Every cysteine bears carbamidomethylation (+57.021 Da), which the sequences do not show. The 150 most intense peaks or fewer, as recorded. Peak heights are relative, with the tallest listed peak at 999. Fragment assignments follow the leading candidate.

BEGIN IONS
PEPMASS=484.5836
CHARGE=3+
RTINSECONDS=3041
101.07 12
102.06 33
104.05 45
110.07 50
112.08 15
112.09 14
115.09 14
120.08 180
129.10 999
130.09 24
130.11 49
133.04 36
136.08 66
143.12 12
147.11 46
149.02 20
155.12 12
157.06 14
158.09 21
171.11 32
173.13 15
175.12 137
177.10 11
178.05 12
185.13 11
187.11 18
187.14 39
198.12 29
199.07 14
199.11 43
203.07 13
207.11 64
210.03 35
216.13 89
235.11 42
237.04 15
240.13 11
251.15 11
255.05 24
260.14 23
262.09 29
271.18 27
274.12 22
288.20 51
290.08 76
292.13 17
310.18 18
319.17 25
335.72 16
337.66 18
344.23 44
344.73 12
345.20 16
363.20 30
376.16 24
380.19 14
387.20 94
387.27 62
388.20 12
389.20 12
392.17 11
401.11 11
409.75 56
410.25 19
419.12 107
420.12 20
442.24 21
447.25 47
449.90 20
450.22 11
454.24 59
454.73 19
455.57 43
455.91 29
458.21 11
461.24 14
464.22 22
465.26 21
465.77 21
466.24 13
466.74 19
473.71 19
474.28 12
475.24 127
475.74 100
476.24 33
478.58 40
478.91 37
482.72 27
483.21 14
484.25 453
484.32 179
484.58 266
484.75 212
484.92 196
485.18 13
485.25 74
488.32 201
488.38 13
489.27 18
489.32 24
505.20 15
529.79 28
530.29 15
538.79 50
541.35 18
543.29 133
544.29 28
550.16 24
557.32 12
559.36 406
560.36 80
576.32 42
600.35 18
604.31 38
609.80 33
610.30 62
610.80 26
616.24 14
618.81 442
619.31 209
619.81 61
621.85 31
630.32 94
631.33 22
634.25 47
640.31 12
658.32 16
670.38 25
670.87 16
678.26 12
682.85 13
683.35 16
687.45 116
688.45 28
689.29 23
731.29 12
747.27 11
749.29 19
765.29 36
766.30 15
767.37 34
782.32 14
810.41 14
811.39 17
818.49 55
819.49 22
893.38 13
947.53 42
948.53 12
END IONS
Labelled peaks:
- y_1, 175.12
- y_2, 288.20
- y_3, 387.27
- y_4, 488.32
- y_5, 559.36
- y_6, 687.45
- y_6²⁺, 344.23
- y_7, 818.49
- y_7²⁺, 409.75
- y_8, 947.53
- y_9²⁺, 538.79
- y_10²⁺, 618.81
- y_11²⁺, 682.85
- y_11³⁺, 455.57
- b_2, 216.13
- b_3, 376.16
- b_4, 505.20
- b_5, 634.25
- b_6, 765.29
- b_7, 893.38
- b_8²⁺, 482.72
- y_1-NH3, 158.09
- y_2-NH3, 271.18
- y_5-H2O, 541.35
- y_6-NH3²⁺, 335.72
- y_8-H2O²⁺, 465.26
- y_9-H2O²⁺, 529.79
- y_10-H2O²⁺, 609.80
- y_10-NH3²⁺, 610.30
- b_2-H2O, 198.12
- b_2-NH3, 199.11
- b_5-H2O, 616.24
- b_6-H2O, 747.27
- b_8-H2O²⁺, 473.71
- precursor-H2O³⁺, 478.58
- precursor³⁺, 484.58
- internal-MK, 260.14
- internal-CE-CO, 262.09
- internal-CE, 290.08
- internal-CEE-H2O, 401.11
- internal-CEE, 419.12
- internal-CEEM, 550.16
- E immonium, 102.06
- M immonium, 104.05
- R-NH3 immonium, 112.09
- C(cam) immonium, 133.04
- y_6²⁺ isotope, 344.73
- y_7²⁺ isotope, 410.25
- internal-CEE isotope, 420.12
- y_11³⁺ isotope, 455.91
- y_8-H2O²⁺ isotope, 465.77
- precursor-H2O³⁺ isotope, 478.91
- b_8²⁺ isotope, 483.21
- precursor³⁺ isotope, 484.92
- precursor³⁺ 2nd isotope, 485.25
- y_4 isotope, 489.32
- y_9-H2O²⁺ isotope, 530.29
- y_5 isotope, 560.36
- y_10-NH3²⁺ isotope, 610.80
- y_10²⁺ isotope, 619.31
- y_10²⁺ 2nd isotope, 619.81
- y_11²⁺ isotope, 683.35
- y_6 isotope, 688.45
- b_6 isotope, 766.30
- y_7 isotope, 819.49
- y_8 isotope, 948.53
Sequence: SKCEEMKATVIR (very strong)
Modified residues: only the fixed ones
Formula: C59H106N18O20S2
Calculated mass: 1450.7272 Da
Precursor mass error: +1.2 ppm
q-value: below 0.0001
Order taken from the database: none

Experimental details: The study's record names Homo sapiens and Mus musculus. For digestion, trypsin was used. MS used: Q Exactive.